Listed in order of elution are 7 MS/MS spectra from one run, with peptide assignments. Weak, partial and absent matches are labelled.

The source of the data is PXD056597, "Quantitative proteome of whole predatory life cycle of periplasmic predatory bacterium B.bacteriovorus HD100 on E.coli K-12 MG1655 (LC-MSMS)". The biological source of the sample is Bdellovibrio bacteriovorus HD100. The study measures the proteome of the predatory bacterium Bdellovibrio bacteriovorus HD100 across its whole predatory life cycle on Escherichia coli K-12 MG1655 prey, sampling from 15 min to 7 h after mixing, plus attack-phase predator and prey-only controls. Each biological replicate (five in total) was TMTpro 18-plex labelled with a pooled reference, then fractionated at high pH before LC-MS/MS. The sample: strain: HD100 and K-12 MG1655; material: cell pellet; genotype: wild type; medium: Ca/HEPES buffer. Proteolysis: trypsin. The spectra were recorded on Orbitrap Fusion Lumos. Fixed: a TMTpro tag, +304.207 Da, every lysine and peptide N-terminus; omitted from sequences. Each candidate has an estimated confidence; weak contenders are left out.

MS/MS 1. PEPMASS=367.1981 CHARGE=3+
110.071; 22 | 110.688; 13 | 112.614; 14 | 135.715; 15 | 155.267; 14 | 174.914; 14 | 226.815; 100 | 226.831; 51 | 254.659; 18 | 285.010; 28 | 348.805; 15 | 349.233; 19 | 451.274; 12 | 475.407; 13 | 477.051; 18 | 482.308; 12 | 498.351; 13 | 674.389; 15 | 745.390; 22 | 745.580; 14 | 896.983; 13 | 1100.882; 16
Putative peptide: unassigned

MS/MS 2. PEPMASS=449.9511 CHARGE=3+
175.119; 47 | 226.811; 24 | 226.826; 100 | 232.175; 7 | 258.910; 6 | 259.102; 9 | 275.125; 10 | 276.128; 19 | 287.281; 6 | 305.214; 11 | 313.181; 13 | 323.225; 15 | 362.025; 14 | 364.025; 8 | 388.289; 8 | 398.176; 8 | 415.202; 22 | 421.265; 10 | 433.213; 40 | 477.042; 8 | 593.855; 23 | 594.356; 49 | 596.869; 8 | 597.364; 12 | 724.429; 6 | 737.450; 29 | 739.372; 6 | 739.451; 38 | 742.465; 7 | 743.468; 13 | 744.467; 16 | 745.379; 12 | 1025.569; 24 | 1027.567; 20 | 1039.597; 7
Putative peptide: no peptide assigned

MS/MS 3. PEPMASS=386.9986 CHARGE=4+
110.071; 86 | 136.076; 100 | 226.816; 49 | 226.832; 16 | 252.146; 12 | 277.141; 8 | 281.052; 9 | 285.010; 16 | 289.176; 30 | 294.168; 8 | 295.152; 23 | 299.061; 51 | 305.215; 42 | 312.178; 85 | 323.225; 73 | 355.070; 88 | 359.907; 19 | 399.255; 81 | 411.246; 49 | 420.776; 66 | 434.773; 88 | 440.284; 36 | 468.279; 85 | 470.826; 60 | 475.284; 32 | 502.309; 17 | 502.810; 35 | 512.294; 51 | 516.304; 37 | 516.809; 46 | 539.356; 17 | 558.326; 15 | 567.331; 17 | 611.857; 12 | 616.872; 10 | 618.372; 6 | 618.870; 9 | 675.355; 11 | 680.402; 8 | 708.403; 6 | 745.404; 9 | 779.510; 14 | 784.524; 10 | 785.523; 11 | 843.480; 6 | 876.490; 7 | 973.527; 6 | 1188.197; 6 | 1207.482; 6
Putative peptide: unknown

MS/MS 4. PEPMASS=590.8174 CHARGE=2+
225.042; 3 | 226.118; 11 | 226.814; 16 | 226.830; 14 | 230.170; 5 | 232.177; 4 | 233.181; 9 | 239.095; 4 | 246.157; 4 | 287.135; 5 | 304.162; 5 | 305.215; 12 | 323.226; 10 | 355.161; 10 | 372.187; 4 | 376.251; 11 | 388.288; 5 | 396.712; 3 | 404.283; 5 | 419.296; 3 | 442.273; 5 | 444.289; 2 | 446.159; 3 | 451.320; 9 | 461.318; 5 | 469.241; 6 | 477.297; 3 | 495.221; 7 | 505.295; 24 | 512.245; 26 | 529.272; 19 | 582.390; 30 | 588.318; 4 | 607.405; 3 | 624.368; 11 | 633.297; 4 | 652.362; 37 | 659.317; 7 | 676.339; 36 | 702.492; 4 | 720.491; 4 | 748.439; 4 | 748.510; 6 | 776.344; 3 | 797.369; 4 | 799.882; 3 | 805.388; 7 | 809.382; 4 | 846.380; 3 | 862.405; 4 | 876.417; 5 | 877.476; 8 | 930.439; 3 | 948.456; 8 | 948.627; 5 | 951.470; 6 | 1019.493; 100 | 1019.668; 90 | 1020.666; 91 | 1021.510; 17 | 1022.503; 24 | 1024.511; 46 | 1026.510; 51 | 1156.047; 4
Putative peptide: unassigned

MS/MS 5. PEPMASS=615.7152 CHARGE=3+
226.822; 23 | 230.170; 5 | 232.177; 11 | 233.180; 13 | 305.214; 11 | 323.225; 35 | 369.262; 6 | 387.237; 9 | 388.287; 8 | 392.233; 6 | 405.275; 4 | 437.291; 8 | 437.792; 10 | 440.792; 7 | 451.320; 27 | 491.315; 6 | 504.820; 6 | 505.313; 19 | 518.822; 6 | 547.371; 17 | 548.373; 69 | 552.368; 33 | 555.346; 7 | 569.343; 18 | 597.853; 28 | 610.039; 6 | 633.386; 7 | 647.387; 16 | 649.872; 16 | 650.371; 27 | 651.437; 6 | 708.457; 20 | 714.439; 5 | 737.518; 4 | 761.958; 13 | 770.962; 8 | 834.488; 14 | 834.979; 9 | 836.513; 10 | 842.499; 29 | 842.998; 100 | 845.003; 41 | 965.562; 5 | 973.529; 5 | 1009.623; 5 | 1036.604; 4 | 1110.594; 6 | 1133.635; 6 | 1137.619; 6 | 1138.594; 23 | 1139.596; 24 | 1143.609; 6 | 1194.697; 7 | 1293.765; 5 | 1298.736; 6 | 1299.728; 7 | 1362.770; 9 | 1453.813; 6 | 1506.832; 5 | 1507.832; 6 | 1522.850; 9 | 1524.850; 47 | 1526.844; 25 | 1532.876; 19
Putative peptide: AAYLLSLTGTVK, low, 40%
Fragment matches:
226.822; 23 ? | 230.170; 5 ? | 232.177; 11 ? | 233.180; 13 ? | 305.214; 11 tag ion | 323.225; 35 ? | 369.262; 6 ? | 387.237; 9 ? | 388.287; 8 ? | 392.233; 6 ? | 405.275; 4 ? | 437.291; 8 ? | 437.792; 10 ? | 440.792; 7 ? | 451.320; 27 y1+ | 491.315; 6 ? | 504.820; 6 ? | 505.313; 19 y7++ | 518.822; 6 ? | 547.371; 17 ? | 548.373; 69 ? | 552.368; 33 ? | 555.346; 7 ? | 569.343; 18 ? | 597.853; 28 ? | 610.039; 6 p-NH3+++ | 633.386; 7 ? | 647.387; 16 ? | 649.872; 16 ? | 650.371; 27 ? | 651.437; 6 y3+ | 708.457; 20 y4+ | 714.439; 5 ? | 737.518; 4 ? | 761.958; 13 ? | 770.962; 8 ? | 834.488; 14 ? | 834.979; 9 ? | 836.513; 10 b5+ | 842.499; 29 ? | 842.998; 100 ? | 845.003; 41 ? | 965.562; 5 ? | 973.529; 5 ? | 1009.623; 5 y7+ | 1036.604; 4 ? | 1110.594; 6 ? | 1133.635; 6 ? | 1137.619; 6 ? | 1138.594; 23 ? | 1139.596; 24 ? | 1143.609; 6 ? | 1194.697; 7 b9+ | 1293.765; 5 ? | 1298.736; 6 ? | 1299.728; 7 ? | 1362.770; 9 ? | 1453.813; 6 ? | 1506.832; 5 ? | 1507.832; 6 ? | 1522.850; 9 ? | 1524.850; 47 ? | 1526.844; 25 ? | 1532.876; 19 ?

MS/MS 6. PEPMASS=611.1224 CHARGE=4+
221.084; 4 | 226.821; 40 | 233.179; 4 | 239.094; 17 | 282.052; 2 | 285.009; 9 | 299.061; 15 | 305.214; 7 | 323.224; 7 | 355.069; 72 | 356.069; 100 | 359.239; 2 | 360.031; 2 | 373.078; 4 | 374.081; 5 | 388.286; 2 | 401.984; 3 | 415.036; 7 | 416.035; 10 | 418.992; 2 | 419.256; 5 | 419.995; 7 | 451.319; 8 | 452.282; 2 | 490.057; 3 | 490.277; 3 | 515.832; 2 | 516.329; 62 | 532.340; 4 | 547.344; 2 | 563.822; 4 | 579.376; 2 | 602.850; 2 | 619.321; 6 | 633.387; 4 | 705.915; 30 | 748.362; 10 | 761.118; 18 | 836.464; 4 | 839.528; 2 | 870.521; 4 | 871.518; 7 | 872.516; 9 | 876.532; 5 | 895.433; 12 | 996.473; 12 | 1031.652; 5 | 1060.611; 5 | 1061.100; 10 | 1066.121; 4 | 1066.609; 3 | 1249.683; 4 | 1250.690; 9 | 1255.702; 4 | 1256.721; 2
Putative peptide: NLTMVKDPLVKDR, low, 60%
Fragment matches:
221.084; 4 ? | 226.821; 40 ? | 233.179; 4 ? | 239.094; 17 ? | 282.052; 2 ? | 285.009; 9 ? | 299.061; 15 ? | 305.214; 7 tag ion | 323.224; 7 ? | 355.069; 72 ? | 356.069; 100 ? | 359.239; 2 ? | 360.031; 2 ? | 373.078; 4 ? | 374.081; 5 ? | 388.286; 2 ? | 401.984; 3 ? | 415.036; 7 ? | 416.035; 10 ? | 418.992; 2 ? | 419.256; 5 b1+ | 419.995; 7 ? | 451.319; 8 ? | 452.282; 2 ? | 490.057; 3 ? | 490.277; 3 ? | 515.832; 2 ? | 516.329; 62 y6++ | 532.340; 4 b2+ | 547.344; 2 ? | 563.822; 4 ? | 579.376; 2 ? | 602.850; 2 ? | 619.321; 6 ? | 633.387; 4 b3+ | 705.915; 30 b7++ | 748.362; 10 ? | 761.118; 18 ? | 836.464; 4 ? | 839.528; 2 y9++ | 870.521; 4 ? | 871.518; 7 ? | 872.516; 9 ? | 876.532; 5 ? | 895.433; 12 ? | 996.473; 12 ? | 1031.652; 5 y6+ | 1060.611; 5 ? | 1061.100; 10 ? | 1066.121; 4 ? | 1066.609; 3 ? | 1249.683; 4 ? | 1250.690; 9 ? | 1255.702; 4 ? | 1256.721; 2 ?

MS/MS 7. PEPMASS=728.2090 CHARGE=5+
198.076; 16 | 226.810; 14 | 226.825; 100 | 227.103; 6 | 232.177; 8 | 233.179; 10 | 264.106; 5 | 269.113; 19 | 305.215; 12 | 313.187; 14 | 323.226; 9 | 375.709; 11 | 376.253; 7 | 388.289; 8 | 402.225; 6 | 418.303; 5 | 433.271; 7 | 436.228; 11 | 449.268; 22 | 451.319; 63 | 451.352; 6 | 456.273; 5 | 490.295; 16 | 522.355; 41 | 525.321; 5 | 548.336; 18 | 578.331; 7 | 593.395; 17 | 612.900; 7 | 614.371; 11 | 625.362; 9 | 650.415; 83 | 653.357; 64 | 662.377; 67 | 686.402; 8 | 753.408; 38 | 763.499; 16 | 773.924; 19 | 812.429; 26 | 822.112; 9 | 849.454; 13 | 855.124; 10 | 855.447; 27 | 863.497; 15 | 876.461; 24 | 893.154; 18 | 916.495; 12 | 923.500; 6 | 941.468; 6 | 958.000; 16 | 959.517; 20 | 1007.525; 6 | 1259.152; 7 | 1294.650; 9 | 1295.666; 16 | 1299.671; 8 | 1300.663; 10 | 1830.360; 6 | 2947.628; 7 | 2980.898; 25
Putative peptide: not identified